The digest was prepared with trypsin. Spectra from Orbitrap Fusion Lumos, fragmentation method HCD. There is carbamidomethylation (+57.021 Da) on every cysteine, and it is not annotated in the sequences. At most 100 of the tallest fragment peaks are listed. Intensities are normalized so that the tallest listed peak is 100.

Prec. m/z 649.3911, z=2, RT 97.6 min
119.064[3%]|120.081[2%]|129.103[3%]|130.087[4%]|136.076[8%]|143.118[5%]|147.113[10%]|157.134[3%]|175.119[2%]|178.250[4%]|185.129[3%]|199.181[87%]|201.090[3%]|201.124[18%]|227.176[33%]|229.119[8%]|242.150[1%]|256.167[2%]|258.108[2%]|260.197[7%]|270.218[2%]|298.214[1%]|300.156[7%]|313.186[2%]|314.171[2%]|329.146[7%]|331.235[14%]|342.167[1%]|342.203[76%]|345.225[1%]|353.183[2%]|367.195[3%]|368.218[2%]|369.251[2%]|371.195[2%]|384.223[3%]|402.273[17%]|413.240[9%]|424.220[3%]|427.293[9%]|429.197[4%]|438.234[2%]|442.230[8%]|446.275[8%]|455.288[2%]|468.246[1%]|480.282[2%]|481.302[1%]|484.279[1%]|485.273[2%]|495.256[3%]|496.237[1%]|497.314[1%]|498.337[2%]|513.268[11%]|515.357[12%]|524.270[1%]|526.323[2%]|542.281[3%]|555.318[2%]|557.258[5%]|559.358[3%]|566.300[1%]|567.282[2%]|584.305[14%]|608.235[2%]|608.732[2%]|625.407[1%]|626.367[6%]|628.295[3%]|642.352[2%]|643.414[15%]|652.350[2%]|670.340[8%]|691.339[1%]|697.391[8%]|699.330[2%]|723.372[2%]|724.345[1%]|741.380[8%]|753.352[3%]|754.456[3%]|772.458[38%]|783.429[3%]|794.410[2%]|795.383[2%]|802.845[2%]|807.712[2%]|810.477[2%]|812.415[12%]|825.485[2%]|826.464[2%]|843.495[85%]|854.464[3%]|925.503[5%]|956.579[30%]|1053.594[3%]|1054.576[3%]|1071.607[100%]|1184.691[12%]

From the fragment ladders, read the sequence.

The precursor m/z of 649.3911 at charge 2+ translates to a neutral mass of 1296.768 Da.

y fragments, read from the C-terminus, starting with one water and one proton (19.018):
y1 147.113: +128.095 = K
y2 260.197: +113.084 = L/I
y3 331.235: +71.038 = A
y4 402.273: +71.038 = A
y5 515.357: +113.084 = L/I
y6 643.414: +128.057 = Q
y7 772.458: +129.044 = E
y8 843.495: +71.037 = A
y9 956.579: +113.084 = L/I
y10 1071.607: +115.028 = D
y11 1184.691: +113.084 = L/I
Last y -> MH+ (whole peptide): 113.08 = L/I

The b series goes from the N-terminus, and its starting value is a proton (1.007):
b2 227.176: +226.169 = tentatively L/I + L/I
b3 342.203: +115.027 = D
b4 455.288: +113.085 = L/I
b5 526.323: +71.035 = A
b7 783.429: +257.106 = maybe A + W, or E + Q; order not shown

The match is LLDIAEQLAAIK (calculated mass 1296.765 Da). Telling L from I takes more than these masses.

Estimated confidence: very high, 99%
Interpreted peaks: 129.103 (y1-H2O) | 130.087 (y1-NH3) | 147.113 (y1) | 157.134 (IA-CO internal) | 185.129 (IA internal) | 199.181 (a2) | 201.124 (LD-CO internal) | 227.176 (b2) | 229.119 (LD internal) | 242.150 (QL internal) | 256.167 (LAA internal) | 258.108 (EQ internal) | 260.197 (y2) | 300.156 (DIA internal) | 313.186 (QLA internal) | 314.171 (IAE internal) | 329.146 (AEQ internal) | 331.235 (y3) | 342.203 (b3) | 353.183 (EQL-H2O internal) | 369.251 (LAAI internal) | 371.195 (EQL internal) | 384.223 (QLAA internal) | 402.273 (y4) | 413.240 (LDIA internal) | 427.293 (a4) | 429.197 (DIAE internal) | 442.230 (IAEQ internal) | 455.288 (b4) | 515.357 (y5) | 526.323 (b5) | 643.414 (y6) | 772.458 (y7) | 783.429 (b7) | 825.485 (y8-H2O) | 826.464 (y8-NH3) | 843.495 (y8) | 956.579 (y9) | 1053.594 (y10-H2O) | 1054.576 (y10-NH3) | 1071.607 (y10) | 1184.691 (y11)